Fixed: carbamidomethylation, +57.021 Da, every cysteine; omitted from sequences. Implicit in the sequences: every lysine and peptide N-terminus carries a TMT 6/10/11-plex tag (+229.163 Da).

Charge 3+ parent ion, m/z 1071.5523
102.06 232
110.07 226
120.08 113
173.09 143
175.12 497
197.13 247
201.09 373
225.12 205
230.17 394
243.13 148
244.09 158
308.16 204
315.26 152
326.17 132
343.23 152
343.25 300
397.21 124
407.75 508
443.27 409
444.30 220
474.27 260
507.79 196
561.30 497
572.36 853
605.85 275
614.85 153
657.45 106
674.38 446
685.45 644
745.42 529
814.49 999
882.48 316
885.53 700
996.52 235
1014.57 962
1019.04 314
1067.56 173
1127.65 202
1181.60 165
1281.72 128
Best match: LTQLEAELTAVQDENFNANHALSGLER, 99%
Modified residues: only the fixed ones | Formula: C135[13C]4H223N38[15N]O48 | Precursor mass error: +1.2 ppm | Matched intensity: 79% | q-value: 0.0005 | Protein: Laminin subunit beta-2 (Lamb2, Q61292) | Location: 1277-1303 | Neutral mass: 3211.635 Da | Order not fixed by the main ion series: T9-F16, G24-E26
Ion assignments: 814.49 b5, 1014.57 b7, 572.36 b3, 885.53 b6, 685.45 b4, 745.42 y7, 175.12 y1, 561.30 y5, 674.38 y6, 230.17 tag ion, 201.09 int. EA, 882.48 y8, 343.25 b1, 474.27 y4, 996.52 y9, 102.06 imm E, 110.07 imm H, 444.30 b2, 225.12 int. LE-H2O, 1127.65 b8, 1067.56 y10, 1181.60 y11, 244.09 int. QD, 315.26 a1, 243.13 int. LE, 173.09 int. TA, 1281.72 b10-H2O, 120.08 imm F, 657.45 a4

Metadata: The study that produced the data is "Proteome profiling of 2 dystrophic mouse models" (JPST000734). Organism: Mus musculus. Recorded for this sample: strain: C57BL/6 background; material: tibialis anterior muscle; health: mixed: healthy and Duchenne muscular dystrophy models; time: 16 weeks of age; multiplexed genotypes: wild type, mdx, mdx52 (3 mice each); fraction: IEF fraction 34. Digestion of the proteins employed trypsin. Instrument: Q Exactive (fragmentation by HCD).